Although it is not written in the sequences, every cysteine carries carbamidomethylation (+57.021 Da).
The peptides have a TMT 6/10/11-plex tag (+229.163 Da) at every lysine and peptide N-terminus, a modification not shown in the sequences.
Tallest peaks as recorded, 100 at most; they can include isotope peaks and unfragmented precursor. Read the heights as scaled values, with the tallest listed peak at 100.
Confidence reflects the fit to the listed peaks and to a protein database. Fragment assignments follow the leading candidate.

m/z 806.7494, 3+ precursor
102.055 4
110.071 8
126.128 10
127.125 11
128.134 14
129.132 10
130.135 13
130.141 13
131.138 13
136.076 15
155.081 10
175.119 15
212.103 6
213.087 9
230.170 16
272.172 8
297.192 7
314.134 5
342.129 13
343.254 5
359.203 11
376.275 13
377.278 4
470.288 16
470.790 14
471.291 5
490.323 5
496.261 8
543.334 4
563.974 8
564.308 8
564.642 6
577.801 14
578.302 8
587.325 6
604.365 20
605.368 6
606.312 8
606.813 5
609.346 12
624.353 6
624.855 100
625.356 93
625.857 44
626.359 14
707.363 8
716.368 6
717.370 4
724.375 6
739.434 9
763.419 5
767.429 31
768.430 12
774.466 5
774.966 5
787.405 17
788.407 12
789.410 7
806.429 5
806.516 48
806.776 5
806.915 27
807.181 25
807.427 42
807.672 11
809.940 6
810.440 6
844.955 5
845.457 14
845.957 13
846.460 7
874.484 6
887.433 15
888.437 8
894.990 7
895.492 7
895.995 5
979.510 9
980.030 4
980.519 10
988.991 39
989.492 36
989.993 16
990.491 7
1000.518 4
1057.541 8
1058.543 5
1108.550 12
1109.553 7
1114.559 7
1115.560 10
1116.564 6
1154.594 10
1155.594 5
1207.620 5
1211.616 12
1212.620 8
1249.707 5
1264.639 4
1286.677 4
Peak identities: 102.055 imm E, 110.071 imm H, 126.128 tag reporter, 127.125 tag reporter, 128.134 tag reporter, 129.132 tag reporter, 130.135 tag reporter, 130.141 tag reporter, 131.138 tag reporter, 136.076 imm Y, 175.119 y1, 212.103 internal-GPG, 230.170 tag ion, 272.172 y2, 342.129 internal-PN[Deamidated]E, 343.254 b1, 359.203 y3, 490.323 b2, 496.261 y4, 577.801 y10++, 578.302 y10++ 13C, 604.365 b3, 605.368 b3 13C, 606.312 y11++, 606.813 y11++ 13C, 609.346 y5, 724.375 y6, 739.434 a4, 767.429 b4, 768.430 b4 13C, 887.433 y7, 888.437 y7 13C, 979.510 b6, 980.519 b6 13C, 1000.518 y8, 1057.541 y9, 1058.543 y9 13C, 1108.550 b7, 1109.553 b7 13C, 1154.594 y10, 1155.594 y10 13C, 1207.620 b8, 1211.616 y11, 1212.620 y11 13C, 1264.639 b9
Top hit: LFNYPN[Deamidated]EVGPGIYDIHSPR
Estimated confidence: 98%
Alternative assignments: -
Modified residues: deamidation on N6
Theoretical neutral mass: 2417.2219 Da
Explained intensity: 36%
Cleavages seen: 17 of 18
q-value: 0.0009
Protein match: 5-methyltetrahydropteroyltriglutamate--homocysteine methyltransferase (metE, A0ABX6NJU3)
Protein's organism: Oceanidesulfovibrio marinus
Neutral mass: 2417.226 Da
Order not fixed by the main ion series: P5-N6

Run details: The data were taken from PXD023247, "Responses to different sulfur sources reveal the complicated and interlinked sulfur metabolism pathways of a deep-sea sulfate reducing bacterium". The origin of the sample is Oceanidesulfovibrio marinus. The sample: run type: fraction series; strain: CS1; material: cells. Peptides were produced with trypsin as the protease. Acquisition: HCD on Q Exactive Plus.